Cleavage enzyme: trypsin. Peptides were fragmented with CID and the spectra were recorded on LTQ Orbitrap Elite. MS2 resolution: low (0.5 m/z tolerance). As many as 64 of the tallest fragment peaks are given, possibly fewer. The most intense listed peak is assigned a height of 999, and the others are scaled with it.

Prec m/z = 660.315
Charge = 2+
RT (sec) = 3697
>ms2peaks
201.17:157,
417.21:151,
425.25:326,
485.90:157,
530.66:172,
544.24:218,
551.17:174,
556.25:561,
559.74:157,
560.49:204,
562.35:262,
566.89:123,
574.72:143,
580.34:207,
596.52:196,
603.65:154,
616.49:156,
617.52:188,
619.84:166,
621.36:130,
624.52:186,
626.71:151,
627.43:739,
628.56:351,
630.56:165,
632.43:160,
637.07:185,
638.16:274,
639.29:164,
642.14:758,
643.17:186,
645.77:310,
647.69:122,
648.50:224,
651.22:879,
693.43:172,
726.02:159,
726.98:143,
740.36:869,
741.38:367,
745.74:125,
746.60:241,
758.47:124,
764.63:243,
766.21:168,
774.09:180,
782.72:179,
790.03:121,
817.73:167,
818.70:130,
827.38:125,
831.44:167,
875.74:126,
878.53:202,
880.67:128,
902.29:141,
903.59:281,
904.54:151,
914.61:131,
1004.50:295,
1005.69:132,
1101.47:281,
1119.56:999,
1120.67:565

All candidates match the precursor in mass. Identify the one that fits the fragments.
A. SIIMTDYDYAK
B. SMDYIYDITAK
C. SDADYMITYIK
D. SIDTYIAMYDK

Answer: D
Matched b and y ions by option: 6 for A, 3 for B, 3 for C and 14 for D.

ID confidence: secure
Interpreted peaks: 425.25 -> y3; 556.25 -> y4; 627.43 -> y5; 740.36 -> y6; 903.59 -> y7; 1004.50 -> y8; 1119.56 -> y9; 560.49 -> y9++; 201.17 -> b2; 417.21 -> b4; 580.34 -> b5; 693.43 -> b6; 562.35 -> b5-H2O; 651.22 -> parent-H2O++; 628.56 -> y5 isotope; 741.38 -> y6 isotope; 904.54 -> y7 isotope; 1005.69 -> y8 isotope; 1120.67 -> y9 isotope